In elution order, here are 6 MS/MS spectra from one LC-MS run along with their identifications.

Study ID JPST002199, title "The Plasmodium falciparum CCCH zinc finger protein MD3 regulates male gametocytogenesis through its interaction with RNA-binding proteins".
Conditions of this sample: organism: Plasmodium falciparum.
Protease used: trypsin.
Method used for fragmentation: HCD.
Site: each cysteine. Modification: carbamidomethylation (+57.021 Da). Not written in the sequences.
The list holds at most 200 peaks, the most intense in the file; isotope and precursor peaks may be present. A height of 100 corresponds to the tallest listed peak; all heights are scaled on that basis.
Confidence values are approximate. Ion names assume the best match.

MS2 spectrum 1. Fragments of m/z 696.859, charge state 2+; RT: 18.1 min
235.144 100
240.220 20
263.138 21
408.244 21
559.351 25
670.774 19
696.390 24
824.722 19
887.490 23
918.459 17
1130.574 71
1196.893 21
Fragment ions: 559.351 is y(5) | 887.490 is y(8) | 1130.574 is y(10) | 263.138 is b(2) | 235.144 is a(2)
Candidate: YVNEDNVGNLKK
ID confidence: high
Could also be: none
Observed mass: 1391.703 Da

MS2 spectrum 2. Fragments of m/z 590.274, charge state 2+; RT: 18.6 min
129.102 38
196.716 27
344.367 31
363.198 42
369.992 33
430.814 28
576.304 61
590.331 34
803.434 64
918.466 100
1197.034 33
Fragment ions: 363.198 is y(3) | 576.304 is y(5) | 803.434 is y(7) | 918.466 is y(8)
Candidate: TCDNLNVTSR
ID confidence: high
Could also be: none
Observed mass: 1178.533 Da

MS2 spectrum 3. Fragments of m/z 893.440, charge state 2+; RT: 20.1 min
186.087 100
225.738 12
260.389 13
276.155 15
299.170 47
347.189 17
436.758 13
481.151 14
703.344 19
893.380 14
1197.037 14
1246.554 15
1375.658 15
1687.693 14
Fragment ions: 276.155 is y(2) | 347.189 is y(3) | 703.344 is y(6) | 1246.554 is y(11) | 186.087 is b(2) | 299.170 is b(3)
Candidate: GQIIQDNSNINNQAEK
ID confidence: high
Could also be: none
Observed mass: 1784.865 Da

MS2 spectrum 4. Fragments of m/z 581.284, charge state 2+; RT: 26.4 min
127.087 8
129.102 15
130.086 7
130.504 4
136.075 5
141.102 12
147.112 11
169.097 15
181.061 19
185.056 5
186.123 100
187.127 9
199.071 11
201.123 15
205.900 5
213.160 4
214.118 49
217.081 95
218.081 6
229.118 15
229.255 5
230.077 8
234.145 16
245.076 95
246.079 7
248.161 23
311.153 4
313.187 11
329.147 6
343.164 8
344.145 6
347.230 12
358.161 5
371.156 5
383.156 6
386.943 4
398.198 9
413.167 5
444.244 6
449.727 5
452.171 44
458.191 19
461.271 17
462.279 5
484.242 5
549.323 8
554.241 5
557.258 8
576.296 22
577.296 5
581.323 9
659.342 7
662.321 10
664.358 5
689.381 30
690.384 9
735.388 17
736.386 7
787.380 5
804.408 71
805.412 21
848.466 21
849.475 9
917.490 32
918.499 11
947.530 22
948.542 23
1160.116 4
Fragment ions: 147.112 is y(1) | 248.161 is y(2) | 347.230 is y(3) | 461.271 is y(4) | 576.296 is y(5) | 689.381 is y(6) | 804.408 is y(7) | 917.490 is y(8) | 245.076 is b(2) | 358.161 is b(3) | 129.102 is y(1)-H2O | 130.086 is y(1)-NH3 | 444.244 is y(4)-NH3 | 787.380 is y(7)-NH3 | 217.081 is a(2) | 186.123 is NV-CO internal | 201.123 is VT internal | 214.118 is NV internal | 229.118 is ID internal | 230.077 is DN internal | 329.147 is DNV internal | 344.145 is DID internal | 187.127 is NV-CO internal+i | 246.079 is b(2)+i | 577.296 is y(5)+i | 690.384 is y(6)+i | 805.412 is y(7)+i | 918.499 is y(8)+i
Candidate: DEIDIDNVTK
ID confidence: very high
Could also be: none
Observed mass: 1160.553 Da

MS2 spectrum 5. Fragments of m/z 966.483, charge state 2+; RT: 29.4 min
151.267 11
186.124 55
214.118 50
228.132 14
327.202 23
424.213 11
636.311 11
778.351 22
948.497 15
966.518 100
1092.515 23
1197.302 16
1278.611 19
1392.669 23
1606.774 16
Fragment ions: 778.351 is y(7) | 1092.515 is y(10) | 1278.611 is y(12) | 1392.669 is y(13) | 214.118 is b(2) | 327.202 is b(3) | 424.213 is b(4)-NH3 | 186.124 is a(2)
Candidate: NVINVNSVNSINSMNNAK
ID confidence: high
Could also be: none
Observed mass: 1930.951 Da

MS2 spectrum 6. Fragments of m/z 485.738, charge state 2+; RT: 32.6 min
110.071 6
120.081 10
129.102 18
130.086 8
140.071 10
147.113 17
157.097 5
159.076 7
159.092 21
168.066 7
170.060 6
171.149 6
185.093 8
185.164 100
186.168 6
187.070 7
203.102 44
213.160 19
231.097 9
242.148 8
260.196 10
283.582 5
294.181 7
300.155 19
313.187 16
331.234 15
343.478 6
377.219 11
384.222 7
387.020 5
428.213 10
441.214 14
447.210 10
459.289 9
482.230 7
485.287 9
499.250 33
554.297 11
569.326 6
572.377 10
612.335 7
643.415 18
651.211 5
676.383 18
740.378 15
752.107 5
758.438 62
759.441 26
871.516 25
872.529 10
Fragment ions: 147.113 is y(1) | 294.181 is y(2) | 441.214 is y(3) | 554.297 is y(4) | 740.378 is y(5) | 231.097 is b(2) | 129.102 is y(1)-H2O | 130.086 is y(1)-NH3 | 377.219 is y(3)-CH4SO | 676.383 is y(5)-CH4SO | 203.102 is a(2) | 120.081 is imm F | 159.092 is imm W
Candidate: TEWIM[Oxidation]FK
ID confidence: very high
Could also be: none
Observed mass: 969.461 Da